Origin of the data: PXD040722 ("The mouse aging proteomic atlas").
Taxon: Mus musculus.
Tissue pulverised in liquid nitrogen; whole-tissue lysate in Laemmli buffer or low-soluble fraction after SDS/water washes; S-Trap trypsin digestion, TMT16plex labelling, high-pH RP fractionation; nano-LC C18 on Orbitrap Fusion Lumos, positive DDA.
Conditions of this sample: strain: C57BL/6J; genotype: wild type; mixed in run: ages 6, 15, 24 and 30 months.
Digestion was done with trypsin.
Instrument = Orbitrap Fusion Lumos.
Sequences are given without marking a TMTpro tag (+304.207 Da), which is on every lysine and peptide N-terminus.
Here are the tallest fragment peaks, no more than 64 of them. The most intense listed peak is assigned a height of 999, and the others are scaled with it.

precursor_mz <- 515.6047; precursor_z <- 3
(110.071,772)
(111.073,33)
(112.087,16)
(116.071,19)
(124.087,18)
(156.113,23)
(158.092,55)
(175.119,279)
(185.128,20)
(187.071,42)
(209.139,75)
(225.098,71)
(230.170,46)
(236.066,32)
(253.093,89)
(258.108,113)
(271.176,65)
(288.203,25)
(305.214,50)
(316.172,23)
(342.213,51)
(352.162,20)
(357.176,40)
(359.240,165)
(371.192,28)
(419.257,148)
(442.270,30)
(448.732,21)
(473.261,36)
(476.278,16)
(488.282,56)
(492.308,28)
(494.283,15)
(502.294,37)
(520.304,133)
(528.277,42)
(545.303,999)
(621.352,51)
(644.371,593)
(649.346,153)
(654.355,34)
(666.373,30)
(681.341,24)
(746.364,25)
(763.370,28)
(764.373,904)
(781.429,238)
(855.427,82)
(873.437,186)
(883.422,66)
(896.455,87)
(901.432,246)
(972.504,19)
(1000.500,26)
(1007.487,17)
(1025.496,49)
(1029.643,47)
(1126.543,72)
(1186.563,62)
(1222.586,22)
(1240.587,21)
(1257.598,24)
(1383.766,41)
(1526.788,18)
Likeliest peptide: NTEDHVGEAIR (secure)
Mods: only the fixed ones | Precursor mass error: +0.5 ppm | Matched intensity: 90% | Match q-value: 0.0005 | Precursor neutral mass: 1543.792 Da | Cleavage: one end was not made by the enzyme | Order taken from the database: none
Marked peaks:
* 110.071 = H immonium
* 111.073 = H immonium M+1
* 112.087 = R-NH3 immonium
* 158.092 = y1-NH3
* 175.119 = y1
* 185.128 = AI internal
* 187.071 = GE internal
* 225.098 = DH-CO internal
* 253.093 = DH internal
* 258.108 = GEA internal
* 271.176 = y2-NH3
* 288.203 = y2
* 305.214 = intact tag
* 342.213 = y3-NH3
* 352.162 = DHV internal
* 357.176 = VGEA internal
* 359.240 = y3
* 371.192 = GEAI internal
* 419.257 = b1
* 448.732 = y8++
* 488.282 = y4
* 492.308 = a2
* 502.294 = b2-H2O
* 520.304 = b2
* 528.277 = y5-NH3
* 545.303 = y5
* 621.352 = a3
* 644.371 = y6
* 649.346 = b3
* 746.364 = b4-H2O
* 764.373 = b4
* 781.429 = y7
* 873.437 = a5
* 883.422 = b5-H2O
* 896.455 = y8
* 901.432 = b5
* 972.504 = a6
* 1000.500 = b6
* 1007.487 = y9-H2O
* 1025.496 = y9
* 1126.543 = y10
* 1186.563 = b8
* 1257.598 = b9